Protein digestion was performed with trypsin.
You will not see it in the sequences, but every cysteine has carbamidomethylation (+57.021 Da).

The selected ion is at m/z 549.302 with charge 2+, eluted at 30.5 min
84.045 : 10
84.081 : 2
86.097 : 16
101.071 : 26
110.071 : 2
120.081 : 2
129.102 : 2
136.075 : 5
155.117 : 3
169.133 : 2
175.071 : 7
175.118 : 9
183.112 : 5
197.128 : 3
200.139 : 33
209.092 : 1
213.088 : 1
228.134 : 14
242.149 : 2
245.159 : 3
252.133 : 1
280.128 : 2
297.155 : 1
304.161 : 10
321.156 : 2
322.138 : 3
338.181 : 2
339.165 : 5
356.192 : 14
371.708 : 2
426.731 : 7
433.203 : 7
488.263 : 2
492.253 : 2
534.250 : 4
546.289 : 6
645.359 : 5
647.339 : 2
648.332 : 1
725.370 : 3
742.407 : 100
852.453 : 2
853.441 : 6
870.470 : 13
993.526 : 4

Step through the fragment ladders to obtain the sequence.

The neutral mass calculated from the precursor m/z 549.302 and charge 2+ is 1096.589 Da.

The y-ion series, read from the C-terminus, with a start of 19.018 (water plus a proton):
y1 175.118: +156.100 = R
y2 304.161: +129.043 = E
y3 433.203: +129.042 = E
y4 546.289: +113.086 = L/I
y5 645.359: +99.070 = V
y6 742.407: +97.048 = P
y7 870.470: +128.063 = Q
Difference between MH+ and the last y ion: 227.13 = a gap that may be A + R, or L/I + N, or Q + V (this step gives no order)

Start at 1.007 (a proton) and follow the b series from the N-terminus:
b2 228.134: +227.127 = a gap that may be A + R, or L/I + N, or Q + V (this step gives no order)
b3 356.192: +128.058 = Q

Partial sequence: {227.127}QPVLEER. L stands for leucine or isoleucine, which have the same mass.

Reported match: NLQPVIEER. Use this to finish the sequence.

227.127 = NL (calculated 227.127)
The whole peptide comes to 1096.588 Da, against 1096.589 measured.

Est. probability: 99%
Fragment annotation: 742.407 (y6) | 200.139 (a2) | 101.071 (Q immonium) | 86.097 (L/I immonium) | 356.192 (b3) | 228.134 (b2) | 870.470 (y7) | 304.161 (y2) | 84.045 (E-18 immonium) | 175.118 (y1) | 433.203 (y3) | 426.731 (y7-18^2+) | 853.441 (y7-17) | 546.289 (y4) | 339.165 (b3-17) | 645.359 (y5) | 197.128 (int(PV)) | 242.149 (int(LQ)) | 852.453 (y7-18) | 371.708 (y6^2+) | 169.133 (int(PV-28)) | 338.181 (b3-18)